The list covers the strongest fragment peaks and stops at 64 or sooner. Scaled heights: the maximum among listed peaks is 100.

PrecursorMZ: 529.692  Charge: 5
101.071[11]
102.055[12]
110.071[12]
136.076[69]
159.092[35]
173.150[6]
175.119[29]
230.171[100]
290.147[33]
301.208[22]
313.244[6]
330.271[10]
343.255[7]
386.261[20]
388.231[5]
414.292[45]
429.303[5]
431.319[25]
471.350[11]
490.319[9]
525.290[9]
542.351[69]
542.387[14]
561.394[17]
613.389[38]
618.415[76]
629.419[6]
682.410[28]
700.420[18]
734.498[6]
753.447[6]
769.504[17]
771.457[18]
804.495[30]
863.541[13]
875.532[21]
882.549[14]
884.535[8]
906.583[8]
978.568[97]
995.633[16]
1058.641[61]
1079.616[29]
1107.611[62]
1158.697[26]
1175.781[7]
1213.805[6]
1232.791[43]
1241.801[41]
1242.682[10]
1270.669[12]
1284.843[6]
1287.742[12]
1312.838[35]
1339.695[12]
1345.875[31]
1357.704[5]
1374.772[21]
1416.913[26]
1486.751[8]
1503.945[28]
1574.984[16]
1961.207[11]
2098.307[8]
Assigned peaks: y1 at 175.119 | y3 at 388.231 | y4 at 525.290 | y5 at 882.549 | y6 at 995.633 | y7 at 1158.697 | y8 at 1287.742 | y9 at 1374.772 | b2 at 734.498 | b3 at 863.541 | b4 at 978.568 | b5 at 1107.611 | b6 at 1270.669 | b7 at 1357.704 | b8 at 1486.751 | b7-H2O at 1339.695 | a5 at 1079.616 | a6 at 1242.682 | imm(E) at 102.055 | imm(H) at 110.071 | imm(Y) at 136.076 | whole tag at 230.171
Assignment: [TMT6plex]-K[TMT6plex]FEDEYSEYLK[TMT6plex]HNVR
Confidence: 99%
Mods: a TMT 6/10/11-plex tag on the N-terminus, a TMT 6/10/11-plex tag on K1 and a TMT 6/10/11-plex tag on K11
Elemental formula: C112[13C]12H189N26[15N]3O34
Share of listed intensity explained: 38%
Bond coverage: 12 of 14
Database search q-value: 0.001
Precursor neutral mass: 2643.424 Da
Order not shown by the fragments: K1-F2, N13-V14

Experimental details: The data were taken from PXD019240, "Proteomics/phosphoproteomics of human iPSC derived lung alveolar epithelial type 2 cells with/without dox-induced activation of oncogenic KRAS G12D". Sample species: Homo sapiens. Peptides were produced with trypsin as the protease. Instrument = Q Exactive HF-X. These are deconvoluted peaks, so an ion of higher charge, the precursor included, can appear at its 1+ m/z.